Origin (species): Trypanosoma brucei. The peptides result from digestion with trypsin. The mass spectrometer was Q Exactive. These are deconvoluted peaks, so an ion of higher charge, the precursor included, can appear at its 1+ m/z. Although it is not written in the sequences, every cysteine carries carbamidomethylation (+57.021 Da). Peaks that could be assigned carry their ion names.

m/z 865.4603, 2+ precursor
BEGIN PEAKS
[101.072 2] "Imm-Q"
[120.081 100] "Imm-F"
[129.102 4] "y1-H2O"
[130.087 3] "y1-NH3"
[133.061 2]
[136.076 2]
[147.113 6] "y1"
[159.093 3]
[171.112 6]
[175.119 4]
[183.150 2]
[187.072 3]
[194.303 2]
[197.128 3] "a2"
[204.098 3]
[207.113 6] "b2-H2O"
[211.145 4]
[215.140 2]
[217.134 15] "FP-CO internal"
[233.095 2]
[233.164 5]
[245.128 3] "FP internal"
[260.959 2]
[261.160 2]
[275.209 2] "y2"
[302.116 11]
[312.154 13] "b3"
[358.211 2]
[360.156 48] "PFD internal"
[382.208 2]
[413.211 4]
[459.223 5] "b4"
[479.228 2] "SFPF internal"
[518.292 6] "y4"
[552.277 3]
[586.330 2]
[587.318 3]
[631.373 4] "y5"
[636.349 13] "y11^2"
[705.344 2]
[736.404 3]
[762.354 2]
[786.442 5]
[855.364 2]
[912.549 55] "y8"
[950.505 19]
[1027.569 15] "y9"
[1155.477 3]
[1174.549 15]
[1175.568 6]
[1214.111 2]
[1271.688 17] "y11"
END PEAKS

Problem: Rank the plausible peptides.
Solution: [-17.0265]-QLSFPFDPAILNEKK
Estimated confidence: high

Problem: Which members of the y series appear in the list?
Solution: y1, y2, y4, y5, y8, y9 and y11.

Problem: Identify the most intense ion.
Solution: The peak at m/z 120.081 is assigned to Imm-F, which represents the immonium ion of phenylalanine.

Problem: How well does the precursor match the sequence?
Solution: We calculate m/z 865.4616, so the error is -1.5 ppm.

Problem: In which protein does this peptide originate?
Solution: Uncharacterized protein (Tb11.47.0007, Q387B0), residues 763 to 777.